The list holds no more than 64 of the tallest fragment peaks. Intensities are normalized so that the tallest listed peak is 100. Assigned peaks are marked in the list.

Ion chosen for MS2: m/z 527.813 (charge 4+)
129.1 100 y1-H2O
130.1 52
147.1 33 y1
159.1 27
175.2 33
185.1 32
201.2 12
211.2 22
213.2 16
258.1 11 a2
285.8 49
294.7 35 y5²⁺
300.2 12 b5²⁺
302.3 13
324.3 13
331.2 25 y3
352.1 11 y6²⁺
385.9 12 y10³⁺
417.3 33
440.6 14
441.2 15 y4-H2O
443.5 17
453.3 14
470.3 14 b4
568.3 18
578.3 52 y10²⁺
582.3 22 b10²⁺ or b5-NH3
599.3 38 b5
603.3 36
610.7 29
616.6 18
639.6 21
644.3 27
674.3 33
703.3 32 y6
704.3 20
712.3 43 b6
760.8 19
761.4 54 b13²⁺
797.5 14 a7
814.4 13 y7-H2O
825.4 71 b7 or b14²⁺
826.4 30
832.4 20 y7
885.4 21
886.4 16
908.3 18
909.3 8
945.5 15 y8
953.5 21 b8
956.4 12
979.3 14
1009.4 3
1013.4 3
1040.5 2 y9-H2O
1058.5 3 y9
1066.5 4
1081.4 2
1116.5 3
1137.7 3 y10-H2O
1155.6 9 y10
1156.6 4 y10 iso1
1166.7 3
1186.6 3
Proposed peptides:
- ERALELLKPLLEDEKALK (99%)
Mods: none; Chemical formula: C95H166N24O29; Share of listed intensity explained: 49%; Stretches of unproven order: E1-L4, L7-K8, E14-K15, A16-L17

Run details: Proteolysis: trypsin. The measurements used Orbitrap Fusion as the mass spectrometer and HCD for fragmentation. MS2 resolution: low (0.5 m/z tolerance).